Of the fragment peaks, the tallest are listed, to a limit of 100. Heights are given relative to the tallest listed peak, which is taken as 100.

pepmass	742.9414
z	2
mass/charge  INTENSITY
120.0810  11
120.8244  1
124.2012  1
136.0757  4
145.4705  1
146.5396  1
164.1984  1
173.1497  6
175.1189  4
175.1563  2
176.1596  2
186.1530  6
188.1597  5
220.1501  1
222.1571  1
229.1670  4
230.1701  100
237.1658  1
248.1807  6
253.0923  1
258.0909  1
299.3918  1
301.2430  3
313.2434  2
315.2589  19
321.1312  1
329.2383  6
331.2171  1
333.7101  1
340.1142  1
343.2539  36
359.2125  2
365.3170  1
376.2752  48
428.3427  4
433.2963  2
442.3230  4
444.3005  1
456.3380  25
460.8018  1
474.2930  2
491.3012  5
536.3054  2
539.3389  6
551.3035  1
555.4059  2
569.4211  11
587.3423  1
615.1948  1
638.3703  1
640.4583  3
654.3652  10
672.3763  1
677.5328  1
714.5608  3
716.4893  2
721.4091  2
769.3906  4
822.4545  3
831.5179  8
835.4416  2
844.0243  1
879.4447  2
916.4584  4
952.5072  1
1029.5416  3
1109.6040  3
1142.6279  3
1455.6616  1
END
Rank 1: (tmt)-LILFDYDK(tmt)
Match confidence: toss-up
Competing matches: (tmt)-LLLFDYDK(tmt), toss-up
Fragment matches under the best match:
mz,ion
120.08,imm F
136.08,imm Y
230.17,intact tag
315.26,a1
343.25,b1
376.28,y1
428.34,a2
456.34,b2
491.30,y2
569.42,b3
654.37,y3
716.49,b4
769.39,y4
831.52,b5
916.46,y5
1029.54,y6
1109.60,b7
1142.63,y7

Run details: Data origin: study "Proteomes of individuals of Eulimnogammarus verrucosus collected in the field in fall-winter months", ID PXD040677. Sample conditions: organism: Eulimnogammarus verrucosus; material: whole body; setting: lake littoral, field collected. Peptides were generated by digestion with trypsin. Data acquired on Q Exactive HF. The peak lists were processed by MaxQuant, which moves fragments of known charge to their 1+ m/z.